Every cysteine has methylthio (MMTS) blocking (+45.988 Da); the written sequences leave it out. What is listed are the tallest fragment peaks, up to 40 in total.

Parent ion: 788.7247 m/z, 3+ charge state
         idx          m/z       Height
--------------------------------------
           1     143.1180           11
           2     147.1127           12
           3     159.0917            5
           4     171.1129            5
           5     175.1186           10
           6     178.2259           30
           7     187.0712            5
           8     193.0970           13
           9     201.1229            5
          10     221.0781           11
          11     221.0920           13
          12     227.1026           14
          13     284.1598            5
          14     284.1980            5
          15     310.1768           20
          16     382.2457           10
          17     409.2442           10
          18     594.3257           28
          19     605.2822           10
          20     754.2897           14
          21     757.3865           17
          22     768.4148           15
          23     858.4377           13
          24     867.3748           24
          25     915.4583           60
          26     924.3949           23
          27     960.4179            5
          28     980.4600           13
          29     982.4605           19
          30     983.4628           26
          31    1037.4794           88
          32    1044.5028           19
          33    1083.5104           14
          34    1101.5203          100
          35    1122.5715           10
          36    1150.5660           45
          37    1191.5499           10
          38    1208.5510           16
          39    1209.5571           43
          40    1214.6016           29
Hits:
* CVDKFDIIGIIGEGTYGQVYK [near certain]
PTMs: only the fixed ones | Calculated monoisotopic mass: 2363.1541 Da | Share of listed intensity explained: 70% | Bond coverage: 14 of 20
Peak identities: y1 147.1127; y2 310.1768; y3 409.2442; y5 594.3257; y6 757.3865; y7 858.4377; y8 915.4583; y9 1044.5028; y10 1101.5203; y11 1214.6016; b6 754.2897; b7 867.3748; b8 980.4600; b9 1037.4794; b10 1150.5660; y10-H2O 1083.5104; a2 221.0781; a10 1122.5715; internal IG-CO 143.1180; internal IG 171.1129; internal GE 187.0712; internal YG-CO 193.0970; internal YG 221.0920; internal IIG 284.1980

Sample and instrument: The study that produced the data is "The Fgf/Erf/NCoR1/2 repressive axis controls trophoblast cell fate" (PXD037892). The origin of the sample is Mus musculus. Digested with trypsin. Frag. method: HCD.